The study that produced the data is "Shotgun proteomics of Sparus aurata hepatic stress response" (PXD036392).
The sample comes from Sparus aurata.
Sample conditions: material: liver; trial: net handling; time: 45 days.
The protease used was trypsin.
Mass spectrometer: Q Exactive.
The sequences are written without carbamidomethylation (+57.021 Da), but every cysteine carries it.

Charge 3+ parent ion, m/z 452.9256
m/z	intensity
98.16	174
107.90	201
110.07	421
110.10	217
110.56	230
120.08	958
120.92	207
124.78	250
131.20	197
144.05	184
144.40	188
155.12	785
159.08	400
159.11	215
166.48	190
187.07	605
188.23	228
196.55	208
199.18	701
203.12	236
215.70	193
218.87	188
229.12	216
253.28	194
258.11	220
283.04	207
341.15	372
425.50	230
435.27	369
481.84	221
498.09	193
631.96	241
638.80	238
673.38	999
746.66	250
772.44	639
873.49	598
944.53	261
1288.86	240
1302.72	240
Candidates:
  LLDAATVTHLFR (90%)
Mods: none
Molecular formula: C62H101N17O17
Precursor error: -0.9 ppm
Explained intensity: 39%
Protein: Proteasome subunit alpha type (LOC115573545, A0A671VIW7)
Protein's organism: Sparus aurata
Order not fixed by the main ion series: L1-A4, T8-H9, L10-R12
Fragment assignments:
673.38 → y5
120.08 → F immonium
199.18 → a2
772.44 → y6
873.49 → y7
110.07 → H immonium
435.27 → y3
944.53 → y8
258.11 → internal-DAA